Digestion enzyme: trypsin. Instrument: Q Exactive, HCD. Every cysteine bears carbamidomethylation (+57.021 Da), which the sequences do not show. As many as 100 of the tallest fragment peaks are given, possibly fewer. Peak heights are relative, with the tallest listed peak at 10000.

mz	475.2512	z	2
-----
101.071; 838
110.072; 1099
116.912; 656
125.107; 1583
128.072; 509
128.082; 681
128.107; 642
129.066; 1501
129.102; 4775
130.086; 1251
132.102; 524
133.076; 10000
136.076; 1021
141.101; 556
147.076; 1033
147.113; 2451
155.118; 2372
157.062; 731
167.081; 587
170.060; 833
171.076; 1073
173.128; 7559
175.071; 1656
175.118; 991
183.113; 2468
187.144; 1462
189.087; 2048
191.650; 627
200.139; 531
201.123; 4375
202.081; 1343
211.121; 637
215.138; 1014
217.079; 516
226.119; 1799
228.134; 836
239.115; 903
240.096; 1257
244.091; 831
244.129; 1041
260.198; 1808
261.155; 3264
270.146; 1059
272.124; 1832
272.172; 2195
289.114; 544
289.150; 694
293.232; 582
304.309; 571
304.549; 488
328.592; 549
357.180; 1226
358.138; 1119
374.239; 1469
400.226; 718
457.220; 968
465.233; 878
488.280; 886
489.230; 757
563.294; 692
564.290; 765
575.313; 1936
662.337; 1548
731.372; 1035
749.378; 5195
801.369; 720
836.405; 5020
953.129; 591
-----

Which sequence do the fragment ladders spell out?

The neutral mass calculated from the precursor m/z 475.2512 and charge 2+ is 948.488 Da.

y series, reading in from the C-terminus, initial value water plus a proton (19.018):
y1 147.113: +128.095 = K
y2 261.155: +114.042 = N
y3 374.239: +113.084 = L/I
y4 488.280: +114.041 = N
y5 575.313: +87.033 = S
y6 662.337: +87.024 = S
y7 749.378: +87.041 = S
y8 836.405: +87.027 = S
How far from the last y ion to MH+? 113.09 = L/I

The peptide LSSSSNLNK is the match, with a theoretical mass of 948.488 Da. These steps cannot tell L from I.

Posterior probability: 99%
Assignments:
y1+ +K: 147.113
y2+ +N: 261.155
y3+ +L: 374.239
y4+ +N: 488.280
y5+ +S: 575.313
y6+ +S: 662.337
y7+ +S: 749.378
y8+ +S: 836.405
b2+ +LS: 201.123
y1-H2O+: 129.102
y1-NH3+: 130.086
y2-NH3+: 244.129
y7-H2O+: 731.372
b2-H2O+: 183.113
b3-H2O+: 270.146
b4-H2O+: 357.180
a2+: 173.128
int(SSN): 289.114